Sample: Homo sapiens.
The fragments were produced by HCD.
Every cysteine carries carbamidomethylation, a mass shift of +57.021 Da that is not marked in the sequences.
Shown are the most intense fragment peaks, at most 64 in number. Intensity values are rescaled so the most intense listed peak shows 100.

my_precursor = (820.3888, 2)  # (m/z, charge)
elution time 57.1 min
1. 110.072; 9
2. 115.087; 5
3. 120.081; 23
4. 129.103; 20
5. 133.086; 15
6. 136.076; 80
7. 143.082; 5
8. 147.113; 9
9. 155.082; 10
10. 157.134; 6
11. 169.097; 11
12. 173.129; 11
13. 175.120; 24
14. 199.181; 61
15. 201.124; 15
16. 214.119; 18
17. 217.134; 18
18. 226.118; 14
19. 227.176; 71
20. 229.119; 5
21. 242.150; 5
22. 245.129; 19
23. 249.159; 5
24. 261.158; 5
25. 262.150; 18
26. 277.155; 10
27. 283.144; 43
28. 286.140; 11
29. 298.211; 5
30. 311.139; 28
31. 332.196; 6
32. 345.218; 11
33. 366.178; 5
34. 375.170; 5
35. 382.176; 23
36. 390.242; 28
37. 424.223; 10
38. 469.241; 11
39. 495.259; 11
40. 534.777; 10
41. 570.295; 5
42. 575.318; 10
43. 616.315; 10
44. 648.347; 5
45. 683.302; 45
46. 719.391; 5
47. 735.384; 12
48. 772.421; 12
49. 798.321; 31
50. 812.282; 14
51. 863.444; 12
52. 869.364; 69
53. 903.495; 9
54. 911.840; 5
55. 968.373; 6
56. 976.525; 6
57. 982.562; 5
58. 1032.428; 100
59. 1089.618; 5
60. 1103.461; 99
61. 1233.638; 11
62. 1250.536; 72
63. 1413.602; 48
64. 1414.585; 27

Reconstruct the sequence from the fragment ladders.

Converting the precursor at m/z 820.3888 (2+) to neutral mass gives 1638.763 Da.

Take water plus a proton (19.018) as the start and read the y series from the C-terminus:
y1 175.120: +156.102 = R
y2 262.150: +87.030 = S
y ion 683.302: +421.152 = an unassigned stretch
y ion 798.321: +115.019 = D
y ion 869.364: +71.043 = A
y ion 1032.428: +163.064 = Y
y ion 1103.461: +71.033 = A
y ion 1250.536: +147.075 = F
y ion 1413.602: +163.066 = Y
Delta (MH+ - last y): 226.17 = a mass that would fit L/I + L/I

b ladder, read from the N-terminal end, beginning with a proton (1.007):
b2 227.176: +226.169 = a mass that would fit L/I + L/I
b3 390.242: +163.066 = Y

So far the sequence reads [226.169]YFAYAD[421.152]SR, with masses in place of the unread parts.

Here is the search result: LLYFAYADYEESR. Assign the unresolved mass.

LL accounts for the 226.169 gap (calc. 226.168).
YEE accounts for the 421.152 gap (calc. 421.149).
The whole peptide comes to 1638.757 Da, against 1638.763 measured.

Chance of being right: 0.99
Labelled peaks: 120.081: imm F; 136.076: imm Y; 175.120: y1; 199.181: a2; 227.176: b2; 245.129: y2-NH3; 249.159: int(LY-CO); 262.150: y2; 277.155: int(LY); 283.144: int(YF-CO); 311.139: int(YF); 382.176: int(YFA); 390.242: b3; 424.223: int(LYF); 495.259: int(LYFA); 683.302: y5; 798.321: y6; 869.364: y7; 1032.428: y8; 1103.461: y9; 1250.536: y10; 1413.602: y11